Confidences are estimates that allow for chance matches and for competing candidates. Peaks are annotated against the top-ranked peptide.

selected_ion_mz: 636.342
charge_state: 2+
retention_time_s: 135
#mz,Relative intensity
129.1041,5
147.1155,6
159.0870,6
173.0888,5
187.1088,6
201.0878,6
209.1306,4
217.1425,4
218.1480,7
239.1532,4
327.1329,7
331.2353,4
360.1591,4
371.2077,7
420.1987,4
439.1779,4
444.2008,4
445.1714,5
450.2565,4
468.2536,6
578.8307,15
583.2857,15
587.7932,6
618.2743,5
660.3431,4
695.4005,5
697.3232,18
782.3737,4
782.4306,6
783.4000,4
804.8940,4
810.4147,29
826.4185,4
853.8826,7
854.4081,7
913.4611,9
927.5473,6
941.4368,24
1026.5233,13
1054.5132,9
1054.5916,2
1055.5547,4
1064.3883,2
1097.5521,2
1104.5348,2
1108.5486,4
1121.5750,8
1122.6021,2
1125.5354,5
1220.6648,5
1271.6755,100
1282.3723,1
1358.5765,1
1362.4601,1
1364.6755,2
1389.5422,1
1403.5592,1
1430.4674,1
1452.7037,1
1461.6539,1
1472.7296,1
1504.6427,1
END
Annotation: 1271.6755 prec, 810.4147 b7, 941.4368 b8, 697.3232 b6, 578.8307 y10^2+, 583.2857 b5, 913.4611 a8, 218.1480 y2, 327.1329 internal PDN, 371.2077 b3, 468.2536 b4, 147.1155 y1, 187.1088 a2, 129.1041 y1-H2O, 331.2353 y3, 1108.5486 b10-NH3
Proposed sequence: DVRPDNIMIAK
Certainty: high
Modifications: none
Intensity explained: 60%
Bond coverage: 9 of 10
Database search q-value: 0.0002
Stretches of unproven order: V2-R3

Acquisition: Phosphopeptide analysis by LC-MS/MS on a TripleTOF 5600; identification with Mascot and label-free quantification with Skyline. The sample: organism: Physcomitrella patens. Proteins were proteolysed with trypsin. Analysis was carried out on TripleTOF 5600.